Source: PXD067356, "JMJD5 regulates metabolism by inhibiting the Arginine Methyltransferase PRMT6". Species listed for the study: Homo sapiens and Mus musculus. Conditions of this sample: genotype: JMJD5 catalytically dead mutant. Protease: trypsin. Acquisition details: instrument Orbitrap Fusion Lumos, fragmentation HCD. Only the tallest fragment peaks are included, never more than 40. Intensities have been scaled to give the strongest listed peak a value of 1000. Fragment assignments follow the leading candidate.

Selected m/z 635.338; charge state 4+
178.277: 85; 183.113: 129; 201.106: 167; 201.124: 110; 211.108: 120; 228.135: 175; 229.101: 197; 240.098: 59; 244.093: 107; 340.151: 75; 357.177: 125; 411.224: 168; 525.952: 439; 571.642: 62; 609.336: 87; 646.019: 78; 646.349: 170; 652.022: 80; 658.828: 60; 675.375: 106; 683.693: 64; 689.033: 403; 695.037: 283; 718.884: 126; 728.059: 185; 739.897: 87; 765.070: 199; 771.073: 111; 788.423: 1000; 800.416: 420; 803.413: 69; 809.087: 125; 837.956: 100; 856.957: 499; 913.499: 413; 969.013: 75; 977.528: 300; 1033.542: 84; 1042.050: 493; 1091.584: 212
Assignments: 183.113 = internal-SL-H2O, 201.124 = internal-SL, 211.108 = b2-NH3, 228.135 = b2, 244.093 = internal-NE, 340.151 = b3-NH3, 357.177 = b3, 571.642 = y14+++, 609.336 = y15+++, 652.022 = y16+++, 695.037 = y17+++, 718.884 = y12++, 728.059 = y18+++, 771.073 = y19+++, 800.416 = y13++, 809.087 = y20+++, 856.957 = y14++, 913.499 = y15++, 969.013 = y16-NH3++, 977.528 = y16++, 1033.542 = y17-NH3++, 1042.050 = y17++, 1091.584 = y18++
Best hit: LNEVEQLLYYLQNRRDSLSGK
Match probability: 90%
Alternative assignments: none found
Modified residues: none; Chemical formula: C111H180N32O36; Bonds covered: 9 of 20; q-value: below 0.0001; Source protein: Kinesin-associated protein 3 (KIFAP3, Q92845); Location: 86-106